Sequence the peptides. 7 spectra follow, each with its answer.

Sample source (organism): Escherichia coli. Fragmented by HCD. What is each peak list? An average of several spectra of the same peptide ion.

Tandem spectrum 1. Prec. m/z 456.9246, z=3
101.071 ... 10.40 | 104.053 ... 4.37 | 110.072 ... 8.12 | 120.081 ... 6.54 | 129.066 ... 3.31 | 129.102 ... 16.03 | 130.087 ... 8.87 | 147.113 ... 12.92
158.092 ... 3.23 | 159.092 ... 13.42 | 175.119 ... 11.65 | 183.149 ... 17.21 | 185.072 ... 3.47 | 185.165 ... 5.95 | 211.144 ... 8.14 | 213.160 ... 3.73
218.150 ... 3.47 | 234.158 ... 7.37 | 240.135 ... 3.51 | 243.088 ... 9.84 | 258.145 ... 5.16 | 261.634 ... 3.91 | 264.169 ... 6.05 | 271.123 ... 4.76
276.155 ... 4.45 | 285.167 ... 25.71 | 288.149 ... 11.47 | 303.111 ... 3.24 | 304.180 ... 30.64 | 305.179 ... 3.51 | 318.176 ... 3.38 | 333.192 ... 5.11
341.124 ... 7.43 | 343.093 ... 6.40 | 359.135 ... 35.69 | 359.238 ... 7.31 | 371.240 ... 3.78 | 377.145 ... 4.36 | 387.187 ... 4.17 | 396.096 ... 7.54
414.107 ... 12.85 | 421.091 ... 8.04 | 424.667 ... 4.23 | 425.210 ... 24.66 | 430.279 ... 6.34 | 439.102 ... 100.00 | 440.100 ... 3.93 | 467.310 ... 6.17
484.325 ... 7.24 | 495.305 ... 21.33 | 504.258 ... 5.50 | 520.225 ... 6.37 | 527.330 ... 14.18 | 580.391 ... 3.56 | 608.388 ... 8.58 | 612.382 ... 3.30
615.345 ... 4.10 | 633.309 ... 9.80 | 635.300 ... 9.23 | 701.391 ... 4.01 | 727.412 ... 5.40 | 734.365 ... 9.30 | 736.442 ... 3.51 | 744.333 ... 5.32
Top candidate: RLTLQDN(deam)PAIAR
Confidence in the match: 90%
Theoretical neutral mass: 1367.7521 Da
Share of listed intensity explained: 12%
Explained peaks: imm(Q) 101.071, y1-NH3+ 158.092, y1+ 175.119, y5++ 264.169, y3+ 359.238, b3+ 371.240, y4+ 430.279, b4+ 484.325, y5+ 527.330, b5+ 612.382, b6+ 727.412
Apparently also in the isolation window: RQPLLQIDEEK (3+, m/z 456.92): y1+ 147.113, y2+ 276.155, b2+ 285.167, b4+ 495.305, y4+ 520.225, b5+ 608.388, y5+ 633.309, b6+ 736.442

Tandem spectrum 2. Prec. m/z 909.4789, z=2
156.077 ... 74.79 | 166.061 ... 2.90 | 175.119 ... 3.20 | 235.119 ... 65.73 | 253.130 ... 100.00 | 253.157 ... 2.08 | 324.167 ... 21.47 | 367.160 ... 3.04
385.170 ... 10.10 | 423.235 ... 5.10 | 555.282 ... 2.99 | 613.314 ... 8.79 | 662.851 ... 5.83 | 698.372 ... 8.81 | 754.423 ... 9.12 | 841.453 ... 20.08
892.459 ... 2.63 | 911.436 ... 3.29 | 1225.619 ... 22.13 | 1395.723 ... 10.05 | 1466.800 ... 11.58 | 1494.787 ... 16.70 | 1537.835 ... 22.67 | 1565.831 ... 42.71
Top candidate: RLENQLSPATDVAVAPH
Confidence in the match: 99%
Theoretical neutral mass: 1816.9432 Da
Share of listed intensity explained: 96%
Explained peaks: y1+ 156.077, y2-H2O+ 235.119, y2+ 253.130, y3+ 324.167, internal PATD 385.170, y4+ 423.235, internal PATDVA 555.282, b11++ 613.314, b12++ 662.851, b13++ 698.372, b6+ 754.423, b7+ 841.453, b11+ 1225.619, b13+ 1395.723, a14+ 1466.800, b14+ 1494.787, a15+ 1537.835, b15+ 1565.831

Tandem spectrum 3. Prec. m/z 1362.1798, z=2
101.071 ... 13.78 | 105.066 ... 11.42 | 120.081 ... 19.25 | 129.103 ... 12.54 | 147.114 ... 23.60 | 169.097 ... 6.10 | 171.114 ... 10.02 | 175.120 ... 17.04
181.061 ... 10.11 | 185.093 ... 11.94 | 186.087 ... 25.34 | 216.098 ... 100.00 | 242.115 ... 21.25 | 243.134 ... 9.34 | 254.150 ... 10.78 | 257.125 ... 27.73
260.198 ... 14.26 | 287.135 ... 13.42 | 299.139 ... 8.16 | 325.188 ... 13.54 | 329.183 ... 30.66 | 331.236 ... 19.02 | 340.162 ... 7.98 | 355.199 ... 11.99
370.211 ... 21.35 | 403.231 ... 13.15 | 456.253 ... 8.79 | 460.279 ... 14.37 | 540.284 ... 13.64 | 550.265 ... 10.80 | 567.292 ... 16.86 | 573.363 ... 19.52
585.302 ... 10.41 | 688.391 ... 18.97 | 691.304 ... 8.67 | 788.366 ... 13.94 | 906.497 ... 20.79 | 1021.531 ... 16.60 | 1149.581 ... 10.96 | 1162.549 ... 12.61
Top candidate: SQLGQAAPSFGGTTGTLQDAFDLEALK
Confidence in the match: 90%
Theoretical neutral mass: 2722.3450 Da
Share of listed intensity explained: 70%
Explained peaks: imm(Q) 101.071, imm(F) 120.081, y1-H2O+ 129.103, y1+ 147.114, internal AP 169.097, internal LG 171.114, internal PS 185.093, internal GQ 186.087, b2+ 216.098, internal LE 243.134, internal GQA 257.125, y2+ 260.198, b3+ 329.183, y3+ 331.236, internal LGQA 370.211, y4+ 460.279, b6-H2O+ 567.292, y5+ 573.363, b6+ 585.302, y6+ 688.391, y8+ 906.497, y9+ 1021.531, y10+ 1149.581

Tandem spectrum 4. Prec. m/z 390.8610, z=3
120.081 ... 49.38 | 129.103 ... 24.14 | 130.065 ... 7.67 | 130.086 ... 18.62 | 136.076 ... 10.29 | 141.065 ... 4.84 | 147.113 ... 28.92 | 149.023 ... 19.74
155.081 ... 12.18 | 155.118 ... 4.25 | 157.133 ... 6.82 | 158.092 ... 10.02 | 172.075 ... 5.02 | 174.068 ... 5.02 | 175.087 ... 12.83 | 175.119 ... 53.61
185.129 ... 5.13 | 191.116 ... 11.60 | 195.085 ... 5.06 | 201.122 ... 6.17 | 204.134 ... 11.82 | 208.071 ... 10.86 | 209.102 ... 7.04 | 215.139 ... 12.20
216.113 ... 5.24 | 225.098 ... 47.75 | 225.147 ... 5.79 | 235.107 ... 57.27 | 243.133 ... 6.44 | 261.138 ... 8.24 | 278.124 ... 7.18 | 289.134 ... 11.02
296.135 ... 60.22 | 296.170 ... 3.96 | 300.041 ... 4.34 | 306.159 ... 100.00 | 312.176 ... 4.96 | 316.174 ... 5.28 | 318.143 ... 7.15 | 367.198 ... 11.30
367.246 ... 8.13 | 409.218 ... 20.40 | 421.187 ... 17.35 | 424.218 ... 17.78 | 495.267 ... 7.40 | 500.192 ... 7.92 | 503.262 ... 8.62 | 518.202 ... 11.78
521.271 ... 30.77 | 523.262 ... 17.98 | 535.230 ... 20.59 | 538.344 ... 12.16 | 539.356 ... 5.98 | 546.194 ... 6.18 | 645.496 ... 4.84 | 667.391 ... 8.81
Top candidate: SHALNLNDMR
Confidence in the match: 99%
Theoretical neutral mass: 1169.5611 Da
Share of listed intensity explained: 45%
Explained peaks: internal AL-CO 157.133, y1-NH3+ 158.092, y1+ 175.119, internal AL 185.129, internal HA 209.102, b2+ 225.098, b3-H2O+ 278.124, y2-NH3+ 289.134, b3+ 296.135, y2+ 306.159, b4+ 409.218, y3+ 421.187, a5+ 495.267, y4-NH3+ 518.202, b5+ 523.262, y4+ 535.230

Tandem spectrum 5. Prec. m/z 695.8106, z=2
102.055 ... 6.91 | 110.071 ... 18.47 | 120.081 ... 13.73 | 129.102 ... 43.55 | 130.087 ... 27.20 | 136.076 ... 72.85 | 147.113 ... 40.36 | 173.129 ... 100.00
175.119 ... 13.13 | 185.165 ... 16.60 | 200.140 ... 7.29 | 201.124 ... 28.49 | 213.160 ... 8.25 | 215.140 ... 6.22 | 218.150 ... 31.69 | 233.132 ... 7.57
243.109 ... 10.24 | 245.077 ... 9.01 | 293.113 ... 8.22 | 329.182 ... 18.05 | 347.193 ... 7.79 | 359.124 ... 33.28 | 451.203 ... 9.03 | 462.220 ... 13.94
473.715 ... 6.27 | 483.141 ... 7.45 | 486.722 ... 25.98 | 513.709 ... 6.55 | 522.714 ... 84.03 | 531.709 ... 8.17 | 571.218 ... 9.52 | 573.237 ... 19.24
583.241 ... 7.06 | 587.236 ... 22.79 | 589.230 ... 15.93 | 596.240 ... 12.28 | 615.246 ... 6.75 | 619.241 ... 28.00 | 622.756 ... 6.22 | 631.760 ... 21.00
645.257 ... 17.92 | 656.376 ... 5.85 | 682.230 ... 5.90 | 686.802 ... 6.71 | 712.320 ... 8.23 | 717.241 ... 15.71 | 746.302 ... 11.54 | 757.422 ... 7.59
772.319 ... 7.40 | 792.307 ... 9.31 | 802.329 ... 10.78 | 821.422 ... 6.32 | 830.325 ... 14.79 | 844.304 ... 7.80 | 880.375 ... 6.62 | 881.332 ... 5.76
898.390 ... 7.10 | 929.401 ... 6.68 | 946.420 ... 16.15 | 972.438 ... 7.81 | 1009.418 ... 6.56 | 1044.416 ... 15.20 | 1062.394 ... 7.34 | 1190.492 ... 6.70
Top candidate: SLYEADLVDEAK with a potassium ion in place of a proton (+37.956 Da) (unlocalised)
Confidence in the match: 99%
Explained peaks: imm(E) 102.055, y1-H2O+ 129.102, y1-NH3+ 130.087, imm(Y) 136.076, y1+ 147.113, a2+ 173.129, internal LV-CO 185.165, y2-H2O+ 200.140, b2+ 201.124, internal LV 213.160, y2+ 218.150, internal DE 245.077, internal YE 293.113, y3-H2O+ 329.182, y3+ 347.193, y4+ 462.220, y10-NH3++ 587.236, precursor-H2O++ 686.802, b6+ 717.241, a7+ 802.329, b7+ 830.325, y8-H2O+ 880.375, y8+ 898.390, b8+ 929.401, y9-H2O+ 1009.418, b9+ 1044.416, y10+ 1190.492

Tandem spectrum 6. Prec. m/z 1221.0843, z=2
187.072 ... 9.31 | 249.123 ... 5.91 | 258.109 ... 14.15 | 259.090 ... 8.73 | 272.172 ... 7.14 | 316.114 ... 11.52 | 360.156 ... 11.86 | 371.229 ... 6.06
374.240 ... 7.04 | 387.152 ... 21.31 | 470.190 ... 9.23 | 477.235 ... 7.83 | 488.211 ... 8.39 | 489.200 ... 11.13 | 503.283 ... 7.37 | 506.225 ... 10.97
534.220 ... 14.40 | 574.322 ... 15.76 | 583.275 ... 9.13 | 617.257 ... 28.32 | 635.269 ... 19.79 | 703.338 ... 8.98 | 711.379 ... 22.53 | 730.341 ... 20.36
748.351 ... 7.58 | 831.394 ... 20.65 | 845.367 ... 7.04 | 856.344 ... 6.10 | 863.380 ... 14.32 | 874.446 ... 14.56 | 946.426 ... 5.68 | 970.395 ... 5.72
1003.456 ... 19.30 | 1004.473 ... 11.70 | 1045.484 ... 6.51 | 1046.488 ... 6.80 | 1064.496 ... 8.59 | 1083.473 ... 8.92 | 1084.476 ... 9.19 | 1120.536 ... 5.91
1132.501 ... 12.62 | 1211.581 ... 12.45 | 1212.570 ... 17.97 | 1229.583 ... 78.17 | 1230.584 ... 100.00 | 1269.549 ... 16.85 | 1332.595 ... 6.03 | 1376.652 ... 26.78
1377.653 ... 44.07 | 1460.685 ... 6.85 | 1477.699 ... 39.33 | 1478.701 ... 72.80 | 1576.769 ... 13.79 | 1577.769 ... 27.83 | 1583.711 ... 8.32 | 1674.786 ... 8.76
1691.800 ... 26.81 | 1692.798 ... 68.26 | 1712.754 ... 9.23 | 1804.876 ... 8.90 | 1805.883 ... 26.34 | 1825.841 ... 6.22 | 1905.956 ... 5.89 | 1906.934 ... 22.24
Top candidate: SIIGLMIESN(deam)IHEGN(deam)QSSEQPR
Confidence in the match: 90%
Theoretical neutral mass: 2440.1540 Da
Share of listed intensity explained: 28%
Explained peaks: y2+ 272.172, b4+ 371.229, y11++ 635.269, y6+ 703.338, b13-NH3++ 711.379, b14++ 748.351, y7+ 831.394, y8+ 946.426, y17-H2O++ 970.395, y9+ 1003.456, y9+ isotope 1004.473, y19++ 1064.496, y10+ 1132.501, precursor-NH3++ 1212.570, y11+ 1269.549, b14-H2O+ 1477.699, b14-NH3+ 1478.701, b17+ 1825.841

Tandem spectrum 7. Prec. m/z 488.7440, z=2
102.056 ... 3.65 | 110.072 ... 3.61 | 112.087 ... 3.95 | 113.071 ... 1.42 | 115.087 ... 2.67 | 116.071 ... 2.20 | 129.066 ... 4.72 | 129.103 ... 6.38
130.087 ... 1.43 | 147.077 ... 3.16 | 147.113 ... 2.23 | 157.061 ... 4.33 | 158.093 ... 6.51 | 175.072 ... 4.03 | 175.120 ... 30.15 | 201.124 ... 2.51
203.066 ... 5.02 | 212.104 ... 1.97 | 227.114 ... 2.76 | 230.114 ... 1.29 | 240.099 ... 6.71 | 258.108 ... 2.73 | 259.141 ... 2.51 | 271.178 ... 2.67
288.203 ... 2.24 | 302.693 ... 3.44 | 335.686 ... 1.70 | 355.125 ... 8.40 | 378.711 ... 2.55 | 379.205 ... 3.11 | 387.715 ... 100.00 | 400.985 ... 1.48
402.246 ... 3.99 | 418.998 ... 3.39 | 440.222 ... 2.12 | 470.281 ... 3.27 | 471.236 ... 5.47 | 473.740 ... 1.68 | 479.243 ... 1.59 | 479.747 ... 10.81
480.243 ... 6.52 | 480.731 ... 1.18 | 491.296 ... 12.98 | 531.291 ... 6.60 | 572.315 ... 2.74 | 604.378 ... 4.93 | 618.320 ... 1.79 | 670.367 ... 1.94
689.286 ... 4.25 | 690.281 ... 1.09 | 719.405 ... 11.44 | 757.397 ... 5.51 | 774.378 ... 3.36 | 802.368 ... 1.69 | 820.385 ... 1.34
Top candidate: SDSRENLR
Confidence in the match: 99%
Theoretical neutral mass: 975.4734 Da
Share of listed intensity explained: 59%
Explained peaks: imm(E) 102.056, imm(R-NH3) 112.087, y1-NH3+ 158.093, a2+ 175.072, y1+ 175.120, b2+ 203.066, y2-NH3+ 271.178, y2+ 288.203, y5-NH3++ 335.686, y6-H2O++ 378.711, y6-NH3++ 379.205, y6++ 387.715, y3+ 402.246, y4+ 531.291, y5-NH3+ 670.367, b6+ 689.286, b6+ isotope 690.281, y6-NH3+ 757.397, a7+ 774.378, b7+ 802.368